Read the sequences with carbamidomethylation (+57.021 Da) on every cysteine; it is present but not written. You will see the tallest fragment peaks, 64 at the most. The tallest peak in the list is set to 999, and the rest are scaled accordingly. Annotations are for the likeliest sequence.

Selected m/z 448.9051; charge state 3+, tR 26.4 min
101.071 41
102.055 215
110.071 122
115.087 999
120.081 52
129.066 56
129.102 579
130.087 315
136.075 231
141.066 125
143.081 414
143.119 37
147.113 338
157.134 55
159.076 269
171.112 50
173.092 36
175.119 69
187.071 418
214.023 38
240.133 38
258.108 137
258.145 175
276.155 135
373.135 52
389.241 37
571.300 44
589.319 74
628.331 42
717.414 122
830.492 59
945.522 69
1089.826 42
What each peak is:
115.087 a2
129.102 y1-H2O
187.071 internal GE
143.081 b2
147.113 y1
130.087 y1-NH3
159.076 internal GE-CO
102.055 immonium E
258.145 y2-H2O
258.108 internal AGE
276.155 y2
717.414 y6
589.319 y5
945.522 y8
830.492 y7
129.066 internal AG
373.135 internal GEAD
628.331 y12-H2O 2+
101.071 internal AG-CO
389.241 y3
Best hit: AAGEADIKEAIEK, probability 0.70; else AAGEADLKEAIEK, probability 0.30
The sequence fits with Ile and with Leu.
Measured neutral mass: 1343.693 Da

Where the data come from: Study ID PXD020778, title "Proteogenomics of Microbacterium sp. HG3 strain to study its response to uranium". The sample analysed here came from Microbacterium sp. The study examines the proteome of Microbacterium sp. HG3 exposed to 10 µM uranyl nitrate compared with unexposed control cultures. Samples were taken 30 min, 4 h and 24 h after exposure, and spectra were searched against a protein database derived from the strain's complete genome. Conditions of this sample: strain: HG3. Digestion: trypsin. Measurements were performed with Q Exactive HF as the instrument.